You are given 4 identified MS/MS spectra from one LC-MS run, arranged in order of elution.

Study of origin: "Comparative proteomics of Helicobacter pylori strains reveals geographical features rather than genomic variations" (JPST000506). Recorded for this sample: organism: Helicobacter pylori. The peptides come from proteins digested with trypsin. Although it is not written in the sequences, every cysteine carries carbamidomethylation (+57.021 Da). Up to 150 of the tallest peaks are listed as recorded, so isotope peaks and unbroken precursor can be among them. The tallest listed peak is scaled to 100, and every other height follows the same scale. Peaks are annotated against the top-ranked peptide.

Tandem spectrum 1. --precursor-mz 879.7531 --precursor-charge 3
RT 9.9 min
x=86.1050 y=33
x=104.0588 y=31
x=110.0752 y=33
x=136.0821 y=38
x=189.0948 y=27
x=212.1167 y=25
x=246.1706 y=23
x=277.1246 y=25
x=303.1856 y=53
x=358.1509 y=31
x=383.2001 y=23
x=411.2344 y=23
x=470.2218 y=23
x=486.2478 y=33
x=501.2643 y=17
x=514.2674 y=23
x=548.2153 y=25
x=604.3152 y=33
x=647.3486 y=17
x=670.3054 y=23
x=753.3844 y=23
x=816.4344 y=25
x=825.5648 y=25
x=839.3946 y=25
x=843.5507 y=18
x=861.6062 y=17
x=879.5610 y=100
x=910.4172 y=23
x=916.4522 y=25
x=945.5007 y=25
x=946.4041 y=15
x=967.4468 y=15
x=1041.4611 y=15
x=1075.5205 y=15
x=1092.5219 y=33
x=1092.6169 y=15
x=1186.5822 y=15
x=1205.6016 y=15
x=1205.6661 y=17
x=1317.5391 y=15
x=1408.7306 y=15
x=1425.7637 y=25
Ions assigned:
y3 +GAR	303.19
y6 +SVD	604.32
y8 +VL	816.43
y9 +E	945.50
y10 +F	1092.62
y11 +L	1205.67
y13 +GY	1425.76
b10	1075.52
y13-NH3	1408.73
internal PME	358.15
Imm-H	110.08
Likeliest peptide: MPMEGDTIISHGYLFEVLSVDGAR 90%
PTMs: none
Precursor mass error: -9.1 ppm
Species: Helicobacter pylori

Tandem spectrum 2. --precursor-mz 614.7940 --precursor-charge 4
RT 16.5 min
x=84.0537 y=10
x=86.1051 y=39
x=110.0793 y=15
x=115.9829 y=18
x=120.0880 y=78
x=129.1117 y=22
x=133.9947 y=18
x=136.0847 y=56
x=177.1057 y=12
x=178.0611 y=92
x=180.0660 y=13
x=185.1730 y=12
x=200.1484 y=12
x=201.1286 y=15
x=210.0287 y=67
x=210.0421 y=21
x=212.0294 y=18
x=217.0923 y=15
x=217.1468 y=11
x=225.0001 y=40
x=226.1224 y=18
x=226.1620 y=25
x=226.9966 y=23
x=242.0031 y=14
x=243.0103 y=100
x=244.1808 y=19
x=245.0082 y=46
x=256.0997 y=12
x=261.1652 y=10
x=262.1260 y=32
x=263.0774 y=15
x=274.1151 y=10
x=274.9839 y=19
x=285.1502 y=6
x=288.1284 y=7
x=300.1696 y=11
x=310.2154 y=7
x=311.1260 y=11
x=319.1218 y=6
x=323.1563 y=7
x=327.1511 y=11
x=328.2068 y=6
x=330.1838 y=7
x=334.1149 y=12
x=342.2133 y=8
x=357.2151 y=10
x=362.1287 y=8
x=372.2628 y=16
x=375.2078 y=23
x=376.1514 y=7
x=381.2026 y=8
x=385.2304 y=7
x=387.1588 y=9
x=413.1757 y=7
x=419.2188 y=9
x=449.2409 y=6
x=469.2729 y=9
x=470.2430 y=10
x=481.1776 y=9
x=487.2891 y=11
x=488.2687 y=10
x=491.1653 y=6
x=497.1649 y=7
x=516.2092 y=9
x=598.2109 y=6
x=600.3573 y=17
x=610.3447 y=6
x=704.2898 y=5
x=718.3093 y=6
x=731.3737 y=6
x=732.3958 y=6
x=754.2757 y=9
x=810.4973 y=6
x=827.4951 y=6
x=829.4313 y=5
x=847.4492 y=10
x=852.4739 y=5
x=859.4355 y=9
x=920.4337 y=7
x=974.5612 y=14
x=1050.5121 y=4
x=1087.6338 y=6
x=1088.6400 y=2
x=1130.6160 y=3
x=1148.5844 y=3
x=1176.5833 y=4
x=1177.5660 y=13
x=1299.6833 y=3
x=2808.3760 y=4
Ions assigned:
y3 +KPK	372.26
y4 +D	487.29
y5 +I	600.36
y6++ +I	357.22
y7 +N	827.50
y8 +F	974.56
y9 +L	1087.63
b3 +ADM[+15.9949]	334.11
b4 +Y	497.16
b5 +T	598.21
y4-H2O	469.27
y4-NH3	470.24
y7-NH3	810.50
y9 M+1	1088.64
Likeliest peptide: ADM[+15.9949]YTYGFGTDMLFNIIDKPK 85% or anything else 15%
PTMs: oxidation on M3
Precursor mass error: +1.2 ppm

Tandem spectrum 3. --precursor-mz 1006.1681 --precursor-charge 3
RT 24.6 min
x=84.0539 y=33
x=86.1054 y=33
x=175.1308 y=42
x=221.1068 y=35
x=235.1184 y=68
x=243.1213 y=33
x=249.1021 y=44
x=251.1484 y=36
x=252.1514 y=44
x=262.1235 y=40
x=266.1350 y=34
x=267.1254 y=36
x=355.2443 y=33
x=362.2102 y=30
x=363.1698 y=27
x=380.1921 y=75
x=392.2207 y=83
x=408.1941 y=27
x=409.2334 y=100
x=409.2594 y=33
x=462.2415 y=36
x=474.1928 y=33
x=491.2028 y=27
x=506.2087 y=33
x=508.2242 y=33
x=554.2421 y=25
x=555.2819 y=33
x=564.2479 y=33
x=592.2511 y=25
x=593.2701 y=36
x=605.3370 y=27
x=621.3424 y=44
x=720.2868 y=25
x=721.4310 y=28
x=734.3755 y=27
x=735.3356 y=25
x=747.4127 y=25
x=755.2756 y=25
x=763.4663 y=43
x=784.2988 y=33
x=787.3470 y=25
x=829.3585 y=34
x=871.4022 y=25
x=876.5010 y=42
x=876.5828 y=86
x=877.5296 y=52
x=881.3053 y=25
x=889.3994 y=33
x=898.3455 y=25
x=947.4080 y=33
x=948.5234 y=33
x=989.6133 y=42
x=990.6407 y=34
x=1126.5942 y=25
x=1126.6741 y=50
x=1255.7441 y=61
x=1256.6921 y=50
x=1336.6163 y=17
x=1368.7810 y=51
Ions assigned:
y3 +PHR	409.23
y6 +QIL	763.47
y7 +L	876.50
y8 +I	989.61
y9 +H	1126.67
y10 +E	1255.74
y11 +I	1368.78
b6	784.30
b7 +N	898.35
b8++ +L	506.21
b5-CH4SO	592.25
b7-NH3	881.31
b11-H2O	1336.62
internal SQF	363.17
internal IEH	380.19
internal QNHQ	508.22
Likeliest peptide: M[+15.9949]EQNHQNLQSQFFIEHILQILPHR 90%
PTMs: oxidation on M1
Precursor mass error: -10.4 ppm
Species: Helicobacter pylori

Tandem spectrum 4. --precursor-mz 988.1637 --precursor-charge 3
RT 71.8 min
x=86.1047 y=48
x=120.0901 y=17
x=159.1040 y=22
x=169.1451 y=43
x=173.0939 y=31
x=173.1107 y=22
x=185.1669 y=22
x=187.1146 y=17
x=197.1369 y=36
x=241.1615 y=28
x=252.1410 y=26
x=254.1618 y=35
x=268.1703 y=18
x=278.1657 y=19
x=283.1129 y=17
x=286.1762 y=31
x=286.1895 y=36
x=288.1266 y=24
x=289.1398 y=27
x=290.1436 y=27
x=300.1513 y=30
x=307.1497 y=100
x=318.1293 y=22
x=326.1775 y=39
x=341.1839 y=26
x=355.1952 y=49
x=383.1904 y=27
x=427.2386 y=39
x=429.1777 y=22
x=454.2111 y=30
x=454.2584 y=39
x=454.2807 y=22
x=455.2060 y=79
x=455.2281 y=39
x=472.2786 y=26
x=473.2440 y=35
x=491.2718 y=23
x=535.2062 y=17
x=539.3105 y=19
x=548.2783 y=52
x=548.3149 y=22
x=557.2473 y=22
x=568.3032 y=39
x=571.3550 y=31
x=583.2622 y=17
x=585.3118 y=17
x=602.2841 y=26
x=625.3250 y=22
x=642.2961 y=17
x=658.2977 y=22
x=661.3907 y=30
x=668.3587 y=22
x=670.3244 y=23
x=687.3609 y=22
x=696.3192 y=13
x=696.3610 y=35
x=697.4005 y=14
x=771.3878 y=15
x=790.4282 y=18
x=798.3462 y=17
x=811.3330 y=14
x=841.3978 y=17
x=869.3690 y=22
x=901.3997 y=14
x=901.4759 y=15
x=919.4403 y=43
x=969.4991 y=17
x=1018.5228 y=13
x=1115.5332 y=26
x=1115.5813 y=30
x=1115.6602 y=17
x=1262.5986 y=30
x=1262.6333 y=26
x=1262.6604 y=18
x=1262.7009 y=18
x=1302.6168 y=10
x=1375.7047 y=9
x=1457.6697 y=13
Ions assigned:
y2 +CK	307.15
y4 +AI	491.27
y5 +G	548.28
y6 +I	661.39
y7 +E	790.43
y8 +E	919.44
y9 +V	1018.52
y10 +P	1115.58
y11 +F	1262.63
y12 +I	1375.70
b2 +TA	173.09
b3 +L	286.18
b5 +VS	472.28
b6 +V	571.36
y8-H2O	901.48
b3-H2O	268.17
b5-H2O	454.26
b14-NH3	1457.67
internal EIG	300.15
internal PVE	326.18
internal ANNE	429.18
internal FPVE	473.24
internal PVEEI	568.30
internal PVEEIG	625.33
Likeliest peptide: TALVSVMWANNETGLIFPVEEIGAICK 98%
PTMs: only the fixed ones
Precursor mass error: -9.7 ppm
Species: Helicobacter pylori